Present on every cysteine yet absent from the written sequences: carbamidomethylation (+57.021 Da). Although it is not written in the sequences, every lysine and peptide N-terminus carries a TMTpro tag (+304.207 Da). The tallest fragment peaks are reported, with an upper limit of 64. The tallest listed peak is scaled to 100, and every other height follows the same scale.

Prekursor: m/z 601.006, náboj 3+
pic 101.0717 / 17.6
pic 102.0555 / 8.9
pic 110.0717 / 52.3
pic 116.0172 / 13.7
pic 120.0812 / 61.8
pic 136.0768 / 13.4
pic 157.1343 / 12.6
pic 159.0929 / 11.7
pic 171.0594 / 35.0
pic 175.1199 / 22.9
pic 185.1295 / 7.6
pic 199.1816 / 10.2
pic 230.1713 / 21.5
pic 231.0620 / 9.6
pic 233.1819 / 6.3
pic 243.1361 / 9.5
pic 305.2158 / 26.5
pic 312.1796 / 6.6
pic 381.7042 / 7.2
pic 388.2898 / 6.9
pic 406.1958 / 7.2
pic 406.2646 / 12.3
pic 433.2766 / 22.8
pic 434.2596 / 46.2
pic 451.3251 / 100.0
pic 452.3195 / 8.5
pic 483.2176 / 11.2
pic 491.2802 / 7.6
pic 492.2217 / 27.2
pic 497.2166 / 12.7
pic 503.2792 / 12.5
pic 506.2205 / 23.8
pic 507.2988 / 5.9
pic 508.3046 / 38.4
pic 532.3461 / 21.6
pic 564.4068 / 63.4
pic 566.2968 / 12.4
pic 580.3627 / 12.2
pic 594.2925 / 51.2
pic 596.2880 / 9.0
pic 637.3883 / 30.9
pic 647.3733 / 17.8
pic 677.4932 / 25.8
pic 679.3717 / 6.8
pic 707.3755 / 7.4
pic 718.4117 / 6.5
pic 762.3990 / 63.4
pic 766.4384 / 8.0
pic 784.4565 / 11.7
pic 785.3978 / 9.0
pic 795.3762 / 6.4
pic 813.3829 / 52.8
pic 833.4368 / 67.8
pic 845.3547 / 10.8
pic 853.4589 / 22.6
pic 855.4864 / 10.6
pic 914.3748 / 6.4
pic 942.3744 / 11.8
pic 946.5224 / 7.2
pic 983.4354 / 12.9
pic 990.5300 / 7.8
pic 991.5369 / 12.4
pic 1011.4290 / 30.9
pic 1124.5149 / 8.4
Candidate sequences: {"GAVDDAIAFGEK": "99%"}
Intensity explained: 35% | Cleavages seen: 10 of 11 | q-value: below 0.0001 | Protein: Inactive tyrosine-protein kinase PEAK1 (Peak1, Q69Z38) | Neutral mass: 1799.996 Da
Assignments:
pic 101.0717 / 17.6 [?]
pic 102.0555 / 8.9 [Imm-E]
pic 110.0717 / 52.3 [?]
pic 116.0172 / 13.7 [?]
pic 120.0812 / 61.8 [Imm-F]
pic 136.0768 / 13.4 [?]
pic 157.1343 / 12.6 [?]
pic 159.0929 / 11.7 [?]
pic 171.0594 / 35.0 [?]
pic 175.1199 / 22.9 [?]
pic 185.1295 / 7.6 [?]
pic 199.1816 / 10.2 [?]
pic 230.1713 / 21.5 [?]
pic 231.0620 / 9.6 [?]
pic 233.1819 / 6.3 [?]
pic 243.1361 / 9.5 [?]
pic 305.2158 / 26.5 [whole tag]
pic 312.1796 / 6.6 [?]
pic 381.7042 / 7.2 [?]
pic 388.2898 / 6.9 [?]
pic 406.1958 / 7.2 [?]
pic 406.2646 / 12.3 [?]
pic 433.2766 / 22.8 [b2]
pic 434.2596 / 46.2 [?]
pic 451.3251 / 100.0 [y1]
pic 452.3195 / 8.5 [?]
pic 483.2176 / 11.2 [?]
pic 491.2802 / 7.6 [?]
pic 492.2217 / 27.2 [?]
pic 497.2166 / 12.7 [?]
pic 503.2792 / 12.5 [?]
pic 506.2205 / 23.8 [?]
pic 507.2988 / 5.9 [?]
pic 508.3046 / 38.4 [?]
pic 532.3461 / 21.6 [b3]
pic 564.4068 / 63.4 [?]
pic 566.2968 / 12.4 [?]
pic 580.3627 / 12.2 [y2]
pic 594.2925 / 51.2 [?]
pic 596.2880 / 9.0 [?]
pic 637.3883 / 30.9 [y3]
pic 647.3733 / 17.8 [b4]
pic 677.4932 / 25.8 [?]
pic 679.3717 / 6.8 [?]
pic 707.3755 / 7.4 [?]
pic 718.4117 / 6.5 [?]
pic 762.3990 / 63.4 [b5]
pic 766.4384 / 8.0 [?]
pic 784.4565 / 11.7 [y4]
pic 785.3978 / 9.0 [?]
pic 795.3762 / 6.4 [?]
pic 813.3829 / 52.8 [?]
pic 833.4368 / 67.8 [b6]
pic 845.3547 / 10.8 [?]
pic 853.4589 / 22.6 [?]
pic 855.4864 / 10.6 [y5]
pic 914.3748 / 6.4 [?]
pic 942.3744 / 11.8 [?]
pic 946.5224 / 7.2 [b7]
pic 983.4354 / 12.9 [?]
pic 990.5300 / 7.8 [?]
pic 991.5369 / 12.4 [?]
pic 1011.4290 / 30.9 [?]
pic 1124.5149 / 8.4 [?]

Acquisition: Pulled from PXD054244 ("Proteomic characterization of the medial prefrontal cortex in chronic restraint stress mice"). The analysed material came from Mus musculus. Recorded for this sample: material: medial prefrontal cortex. Digestion enzyme: trypsin. The spectra were recorded on Orbitrap Fusion Lumos.